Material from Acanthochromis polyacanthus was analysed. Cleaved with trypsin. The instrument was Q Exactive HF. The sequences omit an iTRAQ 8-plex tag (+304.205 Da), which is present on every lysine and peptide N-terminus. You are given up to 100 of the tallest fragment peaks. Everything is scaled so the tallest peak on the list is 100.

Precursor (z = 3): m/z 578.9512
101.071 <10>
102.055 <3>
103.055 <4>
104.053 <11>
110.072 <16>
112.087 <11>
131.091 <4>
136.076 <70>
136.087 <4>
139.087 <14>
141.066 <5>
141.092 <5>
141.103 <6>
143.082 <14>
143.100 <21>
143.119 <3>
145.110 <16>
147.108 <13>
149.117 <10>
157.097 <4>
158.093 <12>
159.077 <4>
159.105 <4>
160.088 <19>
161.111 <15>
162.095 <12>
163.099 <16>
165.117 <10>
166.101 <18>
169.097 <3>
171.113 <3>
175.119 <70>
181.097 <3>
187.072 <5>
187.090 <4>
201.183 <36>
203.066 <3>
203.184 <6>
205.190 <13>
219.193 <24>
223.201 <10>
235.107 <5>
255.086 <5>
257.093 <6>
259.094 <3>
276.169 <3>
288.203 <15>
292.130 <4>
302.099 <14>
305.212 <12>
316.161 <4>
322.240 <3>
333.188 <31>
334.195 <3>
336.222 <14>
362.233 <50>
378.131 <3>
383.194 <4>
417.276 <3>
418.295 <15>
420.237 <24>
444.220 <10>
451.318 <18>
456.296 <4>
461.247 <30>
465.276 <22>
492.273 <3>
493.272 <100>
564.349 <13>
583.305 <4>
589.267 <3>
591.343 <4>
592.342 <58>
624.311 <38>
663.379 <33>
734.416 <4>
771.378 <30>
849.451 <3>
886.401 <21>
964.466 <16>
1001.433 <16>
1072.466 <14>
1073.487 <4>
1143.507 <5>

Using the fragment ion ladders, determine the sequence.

Precursor record: m/z 578.9512 | charge 3+ | neutral mass 1733.832 Da.

y-ion series, C-terminus onward, starting at 19.018 (water plus a proton):
y1 175.119: +156.101 = R
y2 276.169: +101.050 = T
y3 333.188: +57.019 = G
y4 461.247: +128.059 = Q
y5 624.311: +163.064 = Y
y6 771.378: +147.067 = F
y7 886.401: +115.023 = D
y8 1001.433: +115.032 = D
y9 1072.466: +71.033 = A
y10 1143.507: +71.041 = A
MH+ exceeds the last y ion by 591.33, corresponding to possibly M + R, or T + W, after taking off the terminal +304.21 (order not shown)

With a proton (1.007) as the starting point, the b ladder from the N-terminus reads:
b1 362.233: +361.226 = G with the terminal +304.21
b2 493.272: +131.039 = M
b3 592.342: +99.070 = V
b4 663.379: +71.037 = A
b5 734.416: +71.037 = A
b6 849.451: +115.035 = D
b7 964.466: +115.015 = D

The matched sequence, GMVAADDFYQGTR, has a theoretical mass of 1733.835 Da.

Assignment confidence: confident
Assigned peaks: y_1+ = 175.119, y_2+ = 276.169, y_3+ = 333.188, y_4+ = 461.247, y_5+ = 624.311, y_6+ = 771.378, y_7+ = 886.401, y_8+ = 1001.433, y_9+ = 1072.466, y_10+ = 1143.507, b_1+ = 362.233, b_2+ = 493.272, b_3+ = 592.342, b_4+ = 663.379, b_5+ = 734.416, b_6+ = 849.451, b_7+ = 964.466, y_1-NH3+ = 158.093, y_3-NH3+ = 316.161, y_4-NH3+ = 444.220, a_2+ = 465.276, a_3+ = 564.349, GT-H2O internal = 141.066, AA internal = 143.082, VA-CO internal = 143.119, GT internal = 159.077, VA internal = 171.113, AD internal = 187.072, YQ internal = 292.130, ADD internal = 302.099, DDF internal = 378.131, Imm-Q = 101.071, Imm-M = 104.053, Imm-R-NH3 = 112.087, Imm-Y = 136.076, whole tag = 305.212